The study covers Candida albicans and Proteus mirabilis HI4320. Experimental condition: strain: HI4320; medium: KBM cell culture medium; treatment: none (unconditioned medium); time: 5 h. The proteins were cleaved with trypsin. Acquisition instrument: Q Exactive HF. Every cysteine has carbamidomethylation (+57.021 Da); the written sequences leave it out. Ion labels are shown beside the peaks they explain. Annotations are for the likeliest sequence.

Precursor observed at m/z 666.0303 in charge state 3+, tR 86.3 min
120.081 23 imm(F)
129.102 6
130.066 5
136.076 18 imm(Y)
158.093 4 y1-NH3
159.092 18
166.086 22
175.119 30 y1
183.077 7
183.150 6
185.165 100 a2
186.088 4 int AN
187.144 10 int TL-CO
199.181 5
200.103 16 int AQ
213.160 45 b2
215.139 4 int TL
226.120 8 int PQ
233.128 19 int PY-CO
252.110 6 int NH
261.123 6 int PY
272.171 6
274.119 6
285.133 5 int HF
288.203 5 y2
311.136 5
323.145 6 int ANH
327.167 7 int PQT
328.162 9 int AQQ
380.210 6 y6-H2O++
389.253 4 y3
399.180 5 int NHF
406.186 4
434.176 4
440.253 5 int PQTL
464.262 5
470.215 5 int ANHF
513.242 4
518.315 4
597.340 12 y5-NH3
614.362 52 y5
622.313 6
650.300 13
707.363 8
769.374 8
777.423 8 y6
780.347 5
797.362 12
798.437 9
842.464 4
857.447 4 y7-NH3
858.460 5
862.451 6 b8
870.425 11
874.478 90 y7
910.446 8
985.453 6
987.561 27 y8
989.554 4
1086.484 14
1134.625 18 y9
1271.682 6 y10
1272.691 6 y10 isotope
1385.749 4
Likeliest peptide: LVAQQANHFLPYPQTLR
Confidence: firm, 99%
Chemical formula: C92H142N26O24
Theoretical neutral mass: 1995.0690 Da
Mass error: +0.0 ppm
Share of listed intensity explained: 72%
Bonds covered: 10 of 16
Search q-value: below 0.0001
Measured neutral mass: 1995.069 Da
Stretches of unproven order: L1-V2, A3-N7, P13-Q14